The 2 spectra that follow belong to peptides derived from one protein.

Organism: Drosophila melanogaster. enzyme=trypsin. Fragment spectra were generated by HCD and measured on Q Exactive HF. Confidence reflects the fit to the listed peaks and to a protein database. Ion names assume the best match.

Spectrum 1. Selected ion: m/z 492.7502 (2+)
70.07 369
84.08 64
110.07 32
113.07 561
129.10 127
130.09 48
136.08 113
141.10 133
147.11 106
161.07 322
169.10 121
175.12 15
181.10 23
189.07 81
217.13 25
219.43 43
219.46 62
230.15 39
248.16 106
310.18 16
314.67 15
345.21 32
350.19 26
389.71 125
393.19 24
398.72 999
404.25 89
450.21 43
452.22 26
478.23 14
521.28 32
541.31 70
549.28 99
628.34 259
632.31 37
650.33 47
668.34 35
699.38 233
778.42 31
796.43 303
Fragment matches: immonium P = 70.07, immonium K-NH3 = 84.08, immonium H = 110.07, y1-H2O = 129.10, y1-NH3 = 130.09, PA-CO internal = 141.10, y1 = 147.11, a2 = 161.07, PA internal = 169.10, b2 = 189.07, y2-H2O = 230.15, y2 = 248.16, y6++ = 314.67, y7++ = 350.19, y8-H2O++ = 389.71, PASH internal = 393.19, y8++ = 398.72, y4 = 404.25, PASHG internal = 450.21, y5 = 541.31, PASHGV internal = 549.28, y6 = 628.34, y7 = 699.38, y8-H2O = 778.42, y8 = 796.43
Suggested sequence: GMPASHGVTK, probability 99%

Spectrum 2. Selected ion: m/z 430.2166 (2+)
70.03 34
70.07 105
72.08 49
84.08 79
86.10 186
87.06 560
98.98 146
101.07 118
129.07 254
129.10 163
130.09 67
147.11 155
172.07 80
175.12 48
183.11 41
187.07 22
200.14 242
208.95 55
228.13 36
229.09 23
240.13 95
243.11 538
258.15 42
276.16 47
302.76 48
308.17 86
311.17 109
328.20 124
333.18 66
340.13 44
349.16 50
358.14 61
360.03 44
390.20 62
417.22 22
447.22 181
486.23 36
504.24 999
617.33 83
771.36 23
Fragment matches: immonium K-NH3 = 84.08, immonium L/I = 86.10, immonium N = 87.06, a2 = 101.07, b2 = 129.07, y1-H2O = 129.10, y1-NH3 = 130.09, y1 = 147.11, GN internal = 172.07, GE internal = 187.07, NI-CO internal = 200.14, NI internal = 228.13, GGGG internal = 229.09, b3 = 243.11, y2-H2O = 258.15, y2 = 276.16, y3 = 333.18, y4 = 390.20, y5 = 447.22, y6-H2O = 486.23, y6 = 504.24, y7 = 617.33, y9-NH3 = 771.36
Suggested sequence: AGNIGGGGEK, probability 99%

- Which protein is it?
  Large ribosomal subunit protein uL3m (mRpL3, Q9VXQ0).

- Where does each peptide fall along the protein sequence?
  GMPASHGVTK (239-248), AGNIGGGGEK (253-262).

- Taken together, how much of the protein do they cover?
  Residues covered: 20; residues in the protein: 362; coverage: 6%.